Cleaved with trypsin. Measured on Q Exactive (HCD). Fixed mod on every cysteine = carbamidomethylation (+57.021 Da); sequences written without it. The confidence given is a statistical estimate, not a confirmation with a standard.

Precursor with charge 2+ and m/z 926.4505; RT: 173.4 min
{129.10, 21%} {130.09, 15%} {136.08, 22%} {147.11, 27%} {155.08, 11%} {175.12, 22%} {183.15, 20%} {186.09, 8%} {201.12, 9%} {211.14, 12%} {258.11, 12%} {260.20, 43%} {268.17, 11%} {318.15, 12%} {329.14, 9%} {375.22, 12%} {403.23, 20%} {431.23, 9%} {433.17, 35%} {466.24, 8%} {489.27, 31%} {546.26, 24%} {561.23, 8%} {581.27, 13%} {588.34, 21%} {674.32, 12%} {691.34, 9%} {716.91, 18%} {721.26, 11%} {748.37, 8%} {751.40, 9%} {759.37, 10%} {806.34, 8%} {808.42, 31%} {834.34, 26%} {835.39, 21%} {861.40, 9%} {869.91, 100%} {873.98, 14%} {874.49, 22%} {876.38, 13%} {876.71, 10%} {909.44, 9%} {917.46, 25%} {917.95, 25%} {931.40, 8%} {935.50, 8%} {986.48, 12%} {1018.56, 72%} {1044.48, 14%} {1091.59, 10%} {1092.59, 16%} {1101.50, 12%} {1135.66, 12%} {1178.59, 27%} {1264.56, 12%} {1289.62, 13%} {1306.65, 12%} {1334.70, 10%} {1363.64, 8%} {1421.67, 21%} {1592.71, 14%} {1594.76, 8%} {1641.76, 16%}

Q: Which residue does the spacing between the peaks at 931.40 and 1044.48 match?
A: Observed difference: 113.08. Matching residue: leucine or isoleucine (L/I). Residue mass: 113.08.

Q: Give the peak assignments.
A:
y1 +K 147.11
y2 +L 260.20
y3 +D 375.22
y4 +N 489.27
y5 +V 588.34
y6 +Y 751.40
y7 +G 808.42
y9 +PL 1018.56
y10 +C 1178.59
y12 +NE 1421.67
y14 +GY 1641.76
y15^2 +P 869.91
b2 +LP 211.14
b3 +G 268.17
b4 +Y 431.23
b6 +NE 674.32
b7 +C 834.34
b8 +P 931.40
b9 +L 1044.48
b10 +G 1101.50
b11 +Y 1264.56
b12 +V 1363.64
b14 +ND 1592.71
y1-18 129.10
y1-17 130.09
y11-18 1289.62
y15-17^2 861.40
a2 183.15
a4 403.23
int(PG) 155.08
int(PGY) 318.15
int(VND) 329.14
int(PGYNE) 561.23
int(PGYNEC) 721.26
immonium Y 136.08

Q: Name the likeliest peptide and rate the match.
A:
  LPGYNECPLGYVNDLK (confidence 0.99)

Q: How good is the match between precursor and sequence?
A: Compared with the calculated m/z (926.4509), the error amounts to -0.5 ppm.